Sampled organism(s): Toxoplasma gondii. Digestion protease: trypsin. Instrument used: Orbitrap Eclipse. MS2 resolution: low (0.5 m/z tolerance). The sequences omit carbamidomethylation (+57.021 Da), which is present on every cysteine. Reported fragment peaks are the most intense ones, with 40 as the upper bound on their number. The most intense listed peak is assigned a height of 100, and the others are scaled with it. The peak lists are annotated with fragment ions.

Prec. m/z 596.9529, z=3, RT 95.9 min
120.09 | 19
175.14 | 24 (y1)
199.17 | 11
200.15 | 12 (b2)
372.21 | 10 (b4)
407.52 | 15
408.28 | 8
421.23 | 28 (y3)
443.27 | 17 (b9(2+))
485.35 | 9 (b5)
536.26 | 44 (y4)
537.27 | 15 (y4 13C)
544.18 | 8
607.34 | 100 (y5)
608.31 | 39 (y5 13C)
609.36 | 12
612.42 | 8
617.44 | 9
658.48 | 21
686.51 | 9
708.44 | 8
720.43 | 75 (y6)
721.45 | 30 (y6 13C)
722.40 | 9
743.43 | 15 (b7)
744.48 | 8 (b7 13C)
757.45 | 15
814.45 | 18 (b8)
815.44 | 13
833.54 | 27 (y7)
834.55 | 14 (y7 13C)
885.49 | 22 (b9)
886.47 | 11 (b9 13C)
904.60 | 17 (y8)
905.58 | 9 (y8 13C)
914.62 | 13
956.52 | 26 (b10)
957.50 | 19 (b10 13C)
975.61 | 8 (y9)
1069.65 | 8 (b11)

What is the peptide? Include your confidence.
AQGDLEEAAALLADMDR, probability 0.99

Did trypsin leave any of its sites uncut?
No missed cleavages.